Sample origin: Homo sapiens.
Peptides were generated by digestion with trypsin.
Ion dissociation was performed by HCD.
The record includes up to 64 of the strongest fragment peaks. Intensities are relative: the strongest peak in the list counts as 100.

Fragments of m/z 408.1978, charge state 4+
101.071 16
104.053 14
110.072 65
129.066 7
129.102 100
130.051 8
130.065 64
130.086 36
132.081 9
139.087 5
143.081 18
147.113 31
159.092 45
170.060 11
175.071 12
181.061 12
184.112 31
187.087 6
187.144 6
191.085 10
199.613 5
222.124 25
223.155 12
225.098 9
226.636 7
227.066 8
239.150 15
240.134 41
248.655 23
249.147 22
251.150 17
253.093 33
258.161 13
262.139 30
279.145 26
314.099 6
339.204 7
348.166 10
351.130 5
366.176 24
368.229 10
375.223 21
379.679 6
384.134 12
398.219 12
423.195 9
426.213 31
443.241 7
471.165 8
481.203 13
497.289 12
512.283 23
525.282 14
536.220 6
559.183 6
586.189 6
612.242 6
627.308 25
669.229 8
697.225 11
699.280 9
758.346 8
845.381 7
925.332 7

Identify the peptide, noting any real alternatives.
{"QKWVQDSMDHLDK": "confident"}

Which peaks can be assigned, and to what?
147.113 is y1 | 262.139 is y2 | 375.223 is y3 | 512.283 is y4 | 627.308 is y5 | 758.346 is y6 | 379.679 is y6++ | 845.381 is y7 | 423.195 is y7++ | 443.241 is b3 | 222.124 is b3++ | 129.102 is y1-H2O | 130.086 is y1-NH3 | 536.220 is y9-NH3++ | 239.150 is b2-H2O | 240.134 is b2-NH3 | 426.213 is b3-NH3 | 525.282 is b4-NH3 | 101.071 is a1 | 223.155 is int(HL-CO) | 225.098 is int(DH-CO) | 251.150 is int(HL) | 253.093 is int(DH) | 366.176 is int(DHL) | 384.134 is int(MDH) | 471.165 is int(SMDH) | 481.203 is int(DHLD) | 104.053 is Imm-M | 110.072 is Imm-H | 159.092 is Imm-W